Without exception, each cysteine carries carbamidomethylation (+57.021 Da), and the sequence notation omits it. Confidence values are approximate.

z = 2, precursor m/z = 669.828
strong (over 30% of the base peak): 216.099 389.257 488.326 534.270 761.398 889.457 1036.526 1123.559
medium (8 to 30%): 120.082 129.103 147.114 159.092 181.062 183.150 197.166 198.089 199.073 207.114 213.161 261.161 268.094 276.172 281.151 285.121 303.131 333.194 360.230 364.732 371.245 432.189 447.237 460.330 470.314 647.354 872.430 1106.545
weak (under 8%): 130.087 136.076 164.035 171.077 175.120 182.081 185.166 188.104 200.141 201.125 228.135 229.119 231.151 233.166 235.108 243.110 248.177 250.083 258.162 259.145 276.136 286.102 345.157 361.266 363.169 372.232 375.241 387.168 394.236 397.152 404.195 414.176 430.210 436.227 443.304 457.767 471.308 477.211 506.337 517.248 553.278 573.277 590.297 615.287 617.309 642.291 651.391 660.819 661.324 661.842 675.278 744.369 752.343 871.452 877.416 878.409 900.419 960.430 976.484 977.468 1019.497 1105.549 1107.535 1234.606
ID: SQSFQNLSNWK (very high)
PTMs: none
Chemical formula: C59H87N17O19
Calculated mass: 1337.6364 Da
Matched intensity: 59%
Bonds covered: 9 of 10
Protein: Ras-related protein Rab-9A (RAB9A, P51151)
Observed mass: 1337.641 Da
Residues whose order the peaks leave open: S1-Q2
Peak labels:
m/z 120.082: immonium F
m/z 129.103: y1-H2O
m/z 130.087: y1-NH3
m/z 147.114: y1
m/z 159.092: immonium W
m/z 188.104: a2
m/z 198.089: b2-H2O
m/z 199.073: b2-NH3
m/z 200.141: internal NL-CO
m/z 201.125: internal LS
m/z 207.114: internal SF-CO
m/z 216.099: b2
m/z 228.135: internal NL
m/z 235.108: internal SF
m/z 243.110: internal QN
m/z 276.136: internal FQ
m/z 285.121: b3-H2O
m/z 286.102: b3-NH3
m/z 303.131: b3
m/z 333.194: y2
m/z 345.157: internal QSF-H2O
m/z 363.169: internal QSF
m/z 430.210: y3-NH3
m/z 432.189: b4-H2O
m/z 436.227: y7-H2O++
m/z 447.237: y3
m/z 477.211: internal SFQN
m/z 517.248: y4-NH3
m/z 534.270: y4
m/z 553.278: y9-H2O++
m/z 617.309: y10-H2O++
m/z 647.354: y5
m/z 660.819: precursor-H2O++
m/z 661.324: precursor-H2O++ iso1
m/z 675.278: b6-NH3
m/z 744.369: y6-NH3
m/z 761.398: y6
m/z 871.452: y7-H2O
m/z 872.430: y7-NH3
m/z 889.457: y7
m/z 1019.497: y8-NH3
m/z 1036.526: y8
m/z 1105.549: y9-H2O
m/z 1123.559: y9

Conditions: Sample from Homo sapiens. Precursors were fragmented using HCD.